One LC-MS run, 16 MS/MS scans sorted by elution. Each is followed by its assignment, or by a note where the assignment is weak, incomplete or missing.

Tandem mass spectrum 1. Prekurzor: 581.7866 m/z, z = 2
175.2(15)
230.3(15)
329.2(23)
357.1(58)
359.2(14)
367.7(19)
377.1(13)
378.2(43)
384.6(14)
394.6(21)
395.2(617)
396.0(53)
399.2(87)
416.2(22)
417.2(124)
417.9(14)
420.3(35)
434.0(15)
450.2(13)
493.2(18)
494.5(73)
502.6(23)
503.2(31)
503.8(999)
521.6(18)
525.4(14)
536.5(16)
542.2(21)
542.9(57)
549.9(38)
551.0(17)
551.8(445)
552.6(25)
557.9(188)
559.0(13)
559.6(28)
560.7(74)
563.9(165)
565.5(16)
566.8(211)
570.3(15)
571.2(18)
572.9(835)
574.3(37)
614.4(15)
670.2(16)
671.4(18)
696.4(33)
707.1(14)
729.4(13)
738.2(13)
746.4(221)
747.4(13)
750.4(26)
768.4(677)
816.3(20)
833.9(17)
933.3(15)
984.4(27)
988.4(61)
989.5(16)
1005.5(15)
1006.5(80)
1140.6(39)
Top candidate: [+229.1629]-VSSQDYGR with a sodium ion in place of a proton (+21.982 Da); the site is not settled, probability 90%
Fragment matches: y3 395.2, b1 329.2, b2 416.2, b3 503.2, b5 768.4, b7 988.4, y3-NH3 378.2, b2-NH3 399.2, b5-H2O 750.4, parent-H2O^2 572.9, y3 isotope 396.0, b7 isotope 989.5

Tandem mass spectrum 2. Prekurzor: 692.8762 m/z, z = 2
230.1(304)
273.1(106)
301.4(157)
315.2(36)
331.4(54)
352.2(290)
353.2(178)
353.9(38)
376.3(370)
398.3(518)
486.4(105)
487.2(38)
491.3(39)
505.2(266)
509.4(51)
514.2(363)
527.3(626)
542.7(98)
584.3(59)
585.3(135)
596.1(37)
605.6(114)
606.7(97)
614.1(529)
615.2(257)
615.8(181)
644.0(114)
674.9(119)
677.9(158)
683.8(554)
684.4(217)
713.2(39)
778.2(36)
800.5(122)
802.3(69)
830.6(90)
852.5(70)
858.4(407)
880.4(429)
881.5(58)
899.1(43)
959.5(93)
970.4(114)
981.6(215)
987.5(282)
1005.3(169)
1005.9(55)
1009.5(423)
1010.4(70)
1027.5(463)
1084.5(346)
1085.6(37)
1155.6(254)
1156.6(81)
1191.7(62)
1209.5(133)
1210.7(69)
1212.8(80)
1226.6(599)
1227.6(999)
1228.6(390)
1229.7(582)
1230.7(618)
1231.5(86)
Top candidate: [+229.1629]-AGGAVSGEEK[+229.1629] + a sodium ion in place of a proton (+21.982 Da) (site open), probability 90%
Fragment matches: y1 376.3, y2 527.3, y4 713.2, y5 800.5, y7 970.4, y8 1027.5, y8^2 514.2, y9 1084.5, y9^2 542.7, b4 486.4, b5 585.3, b8 858.4, b9 1009.5, y2-H2O 509.4, a1 273.1, parent-H2O^2 683.8, b4 isotope 487.2, y9 isotope 1085.6

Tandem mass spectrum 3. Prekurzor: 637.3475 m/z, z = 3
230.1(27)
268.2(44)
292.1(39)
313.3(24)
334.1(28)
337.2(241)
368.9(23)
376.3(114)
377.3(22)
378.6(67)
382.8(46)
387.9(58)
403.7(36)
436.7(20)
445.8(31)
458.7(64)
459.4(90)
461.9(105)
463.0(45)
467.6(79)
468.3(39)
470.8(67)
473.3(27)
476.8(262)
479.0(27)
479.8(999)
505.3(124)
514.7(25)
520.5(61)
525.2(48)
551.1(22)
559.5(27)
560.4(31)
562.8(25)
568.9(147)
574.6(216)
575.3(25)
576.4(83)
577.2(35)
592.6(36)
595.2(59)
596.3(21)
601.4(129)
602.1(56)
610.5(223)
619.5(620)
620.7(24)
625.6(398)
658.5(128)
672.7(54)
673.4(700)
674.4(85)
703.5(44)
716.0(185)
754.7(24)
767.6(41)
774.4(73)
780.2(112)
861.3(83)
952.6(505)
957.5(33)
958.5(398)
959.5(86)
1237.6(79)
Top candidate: STYQDK[+229.1629]PSTPAEK[+229.1629], probability 99%
Fragment matches: y1 376.3, y2 505.3, y3 576.4, y4 673.4, y4^2 337.2, y5 774.4, y5^2 387.9, y7 958.5, y7^2 479.8, y8^2 658.5, y9^2 716.0, y10^2 780.2, y11^3 574.6, b5 595.2, b6 952.6, b6^2 476.8, b7^2 525.2, b8^2 568.9, b9 1237.6, b9^2 619.5, b11^2 703.5, b3-H2O 334.1, b9-H2O^2 610.5, y6 or y11^2 861.3, y1 isotope 377.3, b5 isotope 596.3, y4 isotope 674.4, y7 isotope 959.5

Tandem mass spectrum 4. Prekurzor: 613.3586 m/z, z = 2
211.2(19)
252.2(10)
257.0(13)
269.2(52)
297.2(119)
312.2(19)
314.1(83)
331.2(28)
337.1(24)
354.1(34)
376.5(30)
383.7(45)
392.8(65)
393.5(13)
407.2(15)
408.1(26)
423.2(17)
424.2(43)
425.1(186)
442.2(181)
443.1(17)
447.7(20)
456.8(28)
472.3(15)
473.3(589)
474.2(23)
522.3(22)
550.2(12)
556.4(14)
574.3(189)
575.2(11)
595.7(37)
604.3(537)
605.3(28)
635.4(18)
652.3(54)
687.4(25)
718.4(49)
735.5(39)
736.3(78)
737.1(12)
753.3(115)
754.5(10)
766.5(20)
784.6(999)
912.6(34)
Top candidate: QGGAQPLTPK[+229.1629], probability 99%
Fragment matches: y1 376.5, y2 473.3, y3 574.3, y4 687.4, y5 784.6, y5^2 392.8, y6 912.6, y6^2 456.8, b4 314.1, b5 442.2, b7 652.3, b8 753.3, b4-NH3 297.2, b5-H2O 424.2, b5-NH3 425.1, b6-NH3 522.3, b8-H2O 735.5, b8-NH3 736.3, parent-H2O^2 604.3, b5 isotope 443.1, y2 isotope 474.2, y3 isotope 575.2

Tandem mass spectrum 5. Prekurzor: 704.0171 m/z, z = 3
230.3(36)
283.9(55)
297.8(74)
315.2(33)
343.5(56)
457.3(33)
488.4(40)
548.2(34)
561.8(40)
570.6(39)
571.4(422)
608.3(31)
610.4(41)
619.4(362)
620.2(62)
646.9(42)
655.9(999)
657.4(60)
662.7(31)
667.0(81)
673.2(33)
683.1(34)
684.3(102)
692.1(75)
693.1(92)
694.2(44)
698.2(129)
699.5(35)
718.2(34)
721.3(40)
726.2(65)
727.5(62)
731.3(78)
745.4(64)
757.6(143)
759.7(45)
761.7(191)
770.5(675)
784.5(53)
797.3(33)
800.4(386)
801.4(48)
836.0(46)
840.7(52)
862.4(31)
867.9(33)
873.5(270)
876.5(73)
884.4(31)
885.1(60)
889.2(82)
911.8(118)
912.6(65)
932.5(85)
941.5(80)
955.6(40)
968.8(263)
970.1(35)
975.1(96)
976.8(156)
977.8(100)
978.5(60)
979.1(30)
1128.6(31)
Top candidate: [+229.1629]-LIDNDHYDSENIAAIR + a sodium ion in place of a proton (+21.982 Da) (site open), probability 90%
Fragment matches: y6 657.4, y8 873.5, y11^2 655.9, y13^2 770.5, y15^2 884.4, b3 571.4, b5 800.4, b8^2 619.4, b10^2 727.5, b11^2 784.5, b14^2 911.8, b15^2 968.8, a1 315.2, y13-H2O^2 or y13-NH3^2 761.7, parent-H2O^3 698.2, b5 isotope 801.4

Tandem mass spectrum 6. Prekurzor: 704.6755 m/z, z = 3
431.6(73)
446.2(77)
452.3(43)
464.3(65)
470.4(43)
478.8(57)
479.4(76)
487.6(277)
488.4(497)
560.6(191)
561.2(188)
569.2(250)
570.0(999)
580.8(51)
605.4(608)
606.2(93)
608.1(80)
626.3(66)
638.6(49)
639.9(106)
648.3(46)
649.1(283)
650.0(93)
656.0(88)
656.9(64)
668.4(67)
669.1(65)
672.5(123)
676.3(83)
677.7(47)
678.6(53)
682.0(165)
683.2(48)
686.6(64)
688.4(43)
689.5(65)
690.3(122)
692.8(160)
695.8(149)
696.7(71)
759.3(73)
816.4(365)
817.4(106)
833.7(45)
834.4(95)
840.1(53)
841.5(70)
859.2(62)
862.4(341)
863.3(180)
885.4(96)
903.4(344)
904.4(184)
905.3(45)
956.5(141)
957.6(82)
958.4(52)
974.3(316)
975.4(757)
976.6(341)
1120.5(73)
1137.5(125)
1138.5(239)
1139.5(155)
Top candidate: [+229.1629]-FSPDGELYAS[-18.0106]GSEDGTLR, probability 55%; else [+229.1629]-FSPDGELYASGS[-18.0106]EDGTLR, probability 25%; else [+229.1629]-FSPDGELYASGSE[-18.0106]DGTLR, probability 5%
Same sequence; the site is what is uncertain.
Fragment matches (best match): y6 690.3, y9 903.4, y9^2 452.3, y10 974.3, y10^2 487.6, y11 1137.5, y11^2 569.2, b2 464.3, b4 676.3, b7 975.4, b8 1138.5, b9^2 605.4, b10^2 639.9, b11^2 668.4, y7-H2O 759.3, a4 648.3, y5 or b3 561.2, y8 or a6 834.4, b6 or b15^2 862.4, y9 isotope 904.4, b8 isotope 1139.5

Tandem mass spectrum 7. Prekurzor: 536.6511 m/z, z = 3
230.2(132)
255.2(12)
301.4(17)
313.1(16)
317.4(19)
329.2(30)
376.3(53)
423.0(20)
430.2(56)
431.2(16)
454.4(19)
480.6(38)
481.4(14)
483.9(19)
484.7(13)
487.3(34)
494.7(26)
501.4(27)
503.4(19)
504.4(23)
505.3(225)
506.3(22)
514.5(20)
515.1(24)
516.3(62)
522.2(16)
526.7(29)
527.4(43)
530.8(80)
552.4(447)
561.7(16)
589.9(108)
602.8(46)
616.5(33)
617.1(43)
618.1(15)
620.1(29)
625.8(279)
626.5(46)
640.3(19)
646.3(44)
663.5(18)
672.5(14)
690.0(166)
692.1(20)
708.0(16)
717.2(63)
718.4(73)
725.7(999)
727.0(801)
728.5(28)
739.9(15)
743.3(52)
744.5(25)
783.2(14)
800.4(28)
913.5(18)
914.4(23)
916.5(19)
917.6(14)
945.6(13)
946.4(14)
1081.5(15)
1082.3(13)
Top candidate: [+229.1629]-SLPLVQVDEK[+229.1629] + a sodium ion in place of a proton (+21.982 Da) (site open), probability 40%
Fragment matches: y1 376.3, y2 505.3, y8^2 589.9, y9^2 646.3, b2 430.2, b3 527.4, b8^2 552.4, b9^2 617.1, y2-H2O 487.3, parent-H2O^3 530.8, b2 isotope 431.2, y2 isotope 506.3

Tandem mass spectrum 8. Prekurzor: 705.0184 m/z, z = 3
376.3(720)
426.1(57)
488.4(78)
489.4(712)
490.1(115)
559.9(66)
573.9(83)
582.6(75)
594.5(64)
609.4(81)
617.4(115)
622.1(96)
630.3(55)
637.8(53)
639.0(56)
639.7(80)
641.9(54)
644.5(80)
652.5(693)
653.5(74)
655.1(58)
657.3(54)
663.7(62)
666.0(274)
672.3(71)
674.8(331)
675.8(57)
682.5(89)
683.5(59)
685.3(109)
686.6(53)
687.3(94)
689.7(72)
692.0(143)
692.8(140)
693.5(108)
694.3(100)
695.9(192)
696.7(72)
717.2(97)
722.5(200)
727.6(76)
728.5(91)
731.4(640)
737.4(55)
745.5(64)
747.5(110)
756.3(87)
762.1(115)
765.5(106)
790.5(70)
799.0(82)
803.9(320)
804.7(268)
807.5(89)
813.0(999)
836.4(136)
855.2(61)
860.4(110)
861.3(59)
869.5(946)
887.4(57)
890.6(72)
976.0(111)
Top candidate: TEC[+57.0215]NHYNNIMALYLK[+229.1629], probability 99%
Fragment matches: y1 376.3, y2 489.4, y3 652.5, y4 765.5, y5 836.4, b9^2 573.9, b10^2 639.7, b11^2 674.8, b12^2 731.4, b13^2 813.0, b14^2 869.5, b13-H2O^2 803.9, b14-H2O^2 860.4, y3 isotope 653.5

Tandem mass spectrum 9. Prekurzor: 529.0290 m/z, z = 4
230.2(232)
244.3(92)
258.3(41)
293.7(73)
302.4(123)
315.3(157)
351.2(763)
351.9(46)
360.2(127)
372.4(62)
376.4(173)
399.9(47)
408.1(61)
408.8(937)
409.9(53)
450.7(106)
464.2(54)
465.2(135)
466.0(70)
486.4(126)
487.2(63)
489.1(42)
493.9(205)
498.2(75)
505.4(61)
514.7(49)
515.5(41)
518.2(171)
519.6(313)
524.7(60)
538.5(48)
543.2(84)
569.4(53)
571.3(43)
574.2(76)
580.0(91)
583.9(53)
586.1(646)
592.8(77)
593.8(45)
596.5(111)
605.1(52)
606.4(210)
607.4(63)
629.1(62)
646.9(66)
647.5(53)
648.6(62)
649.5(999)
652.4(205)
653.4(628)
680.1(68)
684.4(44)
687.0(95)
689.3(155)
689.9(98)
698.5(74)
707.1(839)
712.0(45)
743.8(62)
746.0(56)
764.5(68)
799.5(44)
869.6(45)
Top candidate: [+229.1629]-READDLEQWITEK[+229.1629] and a sodium ion in place of a proton (+21.982 Da), position not fixed by the fragments, probability 90%
Fragment matches: y1 376.4, y2 505.4, y3 606.4, y4^2 360.2, y8^2 649.5, y9^2 707.1, y10^2 764.5, b4^2 351.2, b5^2 408.8, b6^2 465.2, b12^2 869.6, b4-NH3 684.4, y3 isotope 607.4

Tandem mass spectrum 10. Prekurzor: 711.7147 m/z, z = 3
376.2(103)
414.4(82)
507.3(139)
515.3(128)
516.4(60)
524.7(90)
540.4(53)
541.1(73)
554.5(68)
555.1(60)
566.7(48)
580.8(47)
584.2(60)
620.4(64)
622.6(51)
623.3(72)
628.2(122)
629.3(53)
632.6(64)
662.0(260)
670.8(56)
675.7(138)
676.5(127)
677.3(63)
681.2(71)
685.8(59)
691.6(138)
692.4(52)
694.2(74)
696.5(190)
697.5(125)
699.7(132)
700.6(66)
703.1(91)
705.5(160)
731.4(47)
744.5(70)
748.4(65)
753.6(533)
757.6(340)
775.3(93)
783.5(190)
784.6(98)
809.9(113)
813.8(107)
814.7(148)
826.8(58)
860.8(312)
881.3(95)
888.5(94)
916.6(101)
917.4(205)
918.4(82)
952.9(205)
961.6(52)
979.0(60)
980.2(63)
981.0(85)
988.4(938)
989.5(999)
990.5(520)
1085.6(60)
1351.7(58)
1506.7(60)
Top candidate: unidentified

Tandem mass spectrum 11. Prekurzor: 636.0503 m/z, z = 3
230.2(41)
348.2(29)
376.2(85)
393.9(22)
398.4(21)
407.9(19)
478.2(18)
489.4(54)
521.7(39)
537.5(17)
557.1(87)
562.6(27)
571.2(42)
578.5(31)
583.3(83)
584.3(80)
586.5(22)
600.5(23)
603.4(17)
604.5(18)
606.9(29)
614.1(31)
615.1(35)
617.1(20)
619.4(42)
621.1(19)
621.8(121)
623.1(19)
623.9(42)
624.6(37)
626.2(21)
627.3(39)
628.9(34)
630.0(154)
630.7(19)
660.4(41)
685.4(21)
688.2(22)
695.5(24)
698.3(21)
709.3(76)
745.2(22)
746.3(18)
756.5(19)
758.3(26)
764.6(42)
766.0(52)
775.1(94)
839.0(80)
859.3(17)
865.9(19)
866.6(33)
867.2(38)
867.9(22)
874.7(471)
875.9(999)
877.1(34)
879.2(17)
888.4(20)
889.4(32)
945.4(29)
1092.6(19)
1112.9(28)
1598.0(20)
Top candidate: [+229.1629]-K[+229.1629]GGIFSAEFLK[+229.1629] plus a sodium ion in place of a proton (+21.982 Da), site not determined, probability 85%
Fragment matches: y1 376.2, y2 489.4, y6 945.4, y7 1092.6, y10^2 660.4, b10^2 766.0, y3-NH3 619.4, parent-H2O^3 630.0

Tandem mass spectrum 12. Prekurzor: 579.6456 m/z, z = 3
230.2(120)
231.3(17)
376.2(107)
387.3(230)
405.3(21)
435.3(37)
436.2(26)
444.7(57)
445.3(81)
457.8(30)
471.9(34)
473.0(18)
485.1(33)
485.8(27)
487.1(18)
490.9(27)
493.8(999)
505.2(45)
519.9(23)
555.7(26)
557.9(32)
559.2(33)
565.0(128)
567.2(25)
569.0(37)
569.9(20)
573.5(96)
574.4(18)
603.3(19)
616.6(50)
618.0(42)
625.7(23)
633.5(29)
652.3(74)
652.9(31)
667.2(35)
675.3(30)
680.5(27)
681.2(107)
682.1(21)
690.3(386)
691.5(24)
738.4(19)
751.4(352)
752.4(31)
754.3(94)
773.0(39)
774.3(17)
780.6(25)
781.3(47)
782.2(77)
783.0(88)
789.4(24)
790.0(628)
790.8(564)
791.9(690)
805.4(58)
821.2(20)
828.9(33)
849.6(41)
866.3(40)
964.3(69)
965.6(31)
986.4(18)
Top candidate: [+229.1629]-GTNYLADVFEK[+229.1629] with a sodium ion in place of a proton (+21.982 Da) (unlocalised), probability 40%
Fragment matches: y1 376.2, y2 505.2, y3 652.3, y4 751.4, y5^2 444.7, y9^2 675.3, b7 986.4, b7^2 493.8, b10^2 681.2, parent-H2O^3 573.5, y4 isotope 752.4

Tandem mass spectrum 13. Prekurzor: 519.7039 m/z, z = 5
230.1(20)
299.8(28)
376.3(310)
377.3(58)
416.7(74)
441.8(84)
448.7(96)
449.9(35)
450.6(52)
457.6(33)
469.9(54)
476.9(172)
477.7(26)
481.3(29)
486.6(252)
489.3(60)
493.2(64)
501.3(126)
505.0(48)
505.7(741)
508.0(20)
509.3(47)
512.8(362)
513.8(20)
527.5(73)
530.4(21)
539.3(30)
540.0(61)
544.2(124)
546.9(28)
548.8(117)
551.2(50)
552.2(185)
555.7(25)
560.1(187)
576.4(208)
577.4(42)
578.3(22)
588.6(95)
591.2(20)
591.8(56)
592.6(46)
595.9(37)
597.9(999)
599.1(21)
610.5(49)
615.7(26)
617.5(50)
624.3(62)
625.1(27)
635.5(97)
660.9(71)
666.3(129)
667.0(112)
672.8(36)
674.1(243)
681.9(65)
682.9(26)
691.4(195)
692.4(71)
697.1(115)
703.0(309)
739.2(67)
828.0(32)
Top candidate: unassigned

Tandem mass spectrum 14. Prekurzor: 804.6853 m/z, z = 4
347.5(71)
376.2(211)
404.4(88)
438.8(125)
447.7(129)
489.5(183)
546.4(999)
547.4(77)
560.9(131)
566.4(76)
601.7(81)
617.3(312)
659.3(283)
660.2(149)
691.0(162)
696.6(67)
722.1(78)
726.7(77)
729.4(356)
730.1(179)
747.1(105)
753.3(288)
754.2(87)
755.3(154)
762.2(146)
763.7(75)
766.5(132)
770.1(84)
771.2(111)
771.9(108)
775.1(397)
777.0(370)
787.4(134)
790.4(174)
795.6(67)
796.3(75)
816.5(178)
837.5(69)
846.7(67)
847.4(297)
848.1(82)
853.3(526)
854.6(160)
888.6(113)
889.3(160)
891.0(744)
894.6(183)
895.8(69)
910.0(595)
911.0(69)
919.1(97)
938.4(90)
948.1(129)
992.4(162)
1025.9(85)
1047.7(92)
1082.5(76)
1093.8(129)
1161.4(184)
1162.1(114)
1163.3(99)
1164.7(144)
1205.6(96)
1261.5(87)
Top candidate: [+229.1629]-AAGHQLSPELFQQQAQEAAATQLGLK[+229.1629] with a sodium ion in place of a proton (+21.982 Da); the site is not settled, probability 90%
Fragment matches: y1 376.2, y2 489.5, y3 546.4, y4 659.3, y5 787.4, y6 888.6, y12^2 726.7, y14^2 854.6, y16^2 992.4, y19^2 1162.1, y21^2 1261.5, b4 566.4, b6^2 404.4, b7 894.6, b7^2 447.7, b9^2 560.9, b10^2 617.3, b18^2 1093.8, b20^2 1164.7, b11^2 or y11^2 691.0, y13^2 or b6-NH3 790.4, y3 isotope 547.4, y4 isotope 660.2, b7 isotope 895.8

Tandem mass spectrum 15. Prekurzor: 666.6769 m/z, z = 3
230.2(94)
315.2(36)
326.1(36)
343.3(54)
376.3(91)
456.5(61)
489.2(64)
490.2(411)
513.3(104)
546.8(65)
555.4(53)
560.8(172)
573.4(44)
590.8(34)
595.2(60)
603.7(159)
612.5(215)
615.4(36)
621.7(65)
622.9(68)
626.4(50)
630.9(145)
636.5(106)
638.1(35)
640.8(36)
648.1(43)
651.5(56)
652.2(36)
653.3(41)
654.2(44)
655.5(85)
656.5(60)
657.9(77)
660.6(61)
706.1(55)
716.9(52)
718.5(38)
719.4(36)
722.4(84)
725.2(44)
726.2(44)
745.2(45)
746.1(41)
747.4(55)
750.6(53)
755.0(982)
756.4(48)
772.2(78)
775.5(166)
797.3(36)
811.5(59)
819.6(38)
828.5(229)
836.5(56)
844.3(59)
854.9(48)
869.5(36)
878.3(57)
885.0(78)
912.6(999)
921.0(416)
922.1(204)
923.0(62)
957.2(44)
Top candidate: [+229.1629]-ILVGYPPEC[+57.0215]LDLSDR and a sodium ion in place of a proton (+21.982 Da), position not fixed by the fragments, probability 90%
Fragment matches: y4 490.2, y7 878.3, y12^2 722.4, y14^2 828.5, b1 343.3, b3 555.4, b5 775.5, b8^2 560.8, b11^2 755.0, b14^2 912.6, a1 315.2, y10-NH3^2 or y10-H2O^2 603.7, b4 or y10^2 612.5

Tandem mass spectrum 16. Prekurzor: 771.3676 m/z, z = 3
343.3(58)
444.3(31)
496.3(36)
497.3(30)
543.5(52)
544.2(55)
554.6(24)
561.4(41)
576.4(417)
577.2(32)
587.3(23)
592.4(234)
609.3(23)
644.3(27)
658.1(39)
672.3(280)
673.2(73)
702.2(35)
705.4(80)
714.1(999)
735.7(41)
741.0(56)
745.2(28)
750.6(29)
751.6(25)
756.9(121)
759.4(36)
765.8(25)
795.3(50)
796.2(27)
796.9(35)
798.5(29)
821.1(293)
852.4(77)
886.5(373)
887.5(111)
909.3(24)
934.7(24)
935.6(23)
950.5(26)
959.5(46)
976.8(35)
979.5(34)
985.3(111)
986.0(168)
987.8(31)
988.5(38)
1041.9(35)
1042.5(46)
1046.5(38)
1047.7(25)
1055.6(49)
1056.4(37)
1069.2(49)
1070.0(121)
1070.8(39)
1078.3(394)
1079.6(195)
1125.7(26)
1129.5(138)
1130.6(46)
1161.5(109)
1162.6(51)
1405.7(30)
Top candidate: unknown

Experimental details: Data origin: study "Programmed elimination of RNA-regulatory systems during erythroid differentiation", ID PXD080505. Species listed for the study: Homo sapiens and Mus musculus. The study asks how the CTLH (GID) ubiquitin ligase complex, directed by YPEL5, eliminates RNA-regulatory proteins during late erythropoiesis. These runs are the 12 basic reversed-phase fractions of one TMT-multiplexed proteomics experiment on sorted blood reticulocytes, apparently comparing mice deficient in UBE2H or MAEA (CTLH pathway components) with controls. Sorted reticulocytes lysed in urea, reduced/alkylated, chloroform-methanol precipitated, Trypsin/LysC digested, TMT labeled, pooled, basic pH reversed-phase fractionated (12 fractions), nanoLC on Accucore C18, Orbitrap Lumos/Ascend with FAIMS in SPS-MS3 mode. Sample details: material: sorted blood reticulocytes; method: TMT multiplexed, SPS-MS3 with FAIMS; fraction: BPRP fraction 09. For digestion, trypsin was used. The experiment used CID for fragmentation. MS2 resolution: low (0.5 m/z tolerance).